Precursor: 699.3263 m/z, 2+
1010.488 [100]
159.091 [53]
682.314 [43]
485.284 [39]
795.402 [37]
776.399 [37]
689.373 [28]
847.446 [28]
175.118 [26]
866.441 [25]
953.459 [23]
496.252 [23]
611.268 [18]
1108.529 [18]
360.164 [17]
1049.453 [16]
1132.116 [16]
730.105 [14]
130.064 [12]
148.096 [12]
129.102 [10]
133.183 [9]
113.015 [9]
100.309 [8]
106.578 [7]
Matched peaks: 159.091 imm W | 175.118 y1+ | 496.252 y4+ | 611.268 y5+ | 682.314 y6+ | 795.402 y7+ | 866.441 y8+ | 953.459 y9+ | 1010.488 y10+
Assignment: SGGWGSALADAYSR
P(correct): 0.99
Not ruled out: none close
Modified residues: none
Precursor error: +0.6 ppm
Backbone bonds with an ion: 8 of 13
Observed mass: 1396.638 Da

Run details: The sample was taken from Arabidopsis thaliana. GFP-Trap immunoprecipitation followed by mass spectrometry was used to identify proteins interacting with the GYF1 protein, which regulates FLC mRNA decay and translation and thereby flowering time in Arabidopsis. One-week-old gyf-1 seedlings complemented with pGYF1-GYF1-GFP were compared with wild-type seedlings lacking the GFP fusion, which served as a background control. Experimental condition: material: seedlings; time: 1 week old; genotype: wild type; treatment: GFP-Trap pull-down; extract: GFP-Trap immunoprecipitate, on-bead digest. Proteins were subjected to digestion with trypsin. MS/MS on Orbitrap Eclipse, fragmentation by HCD.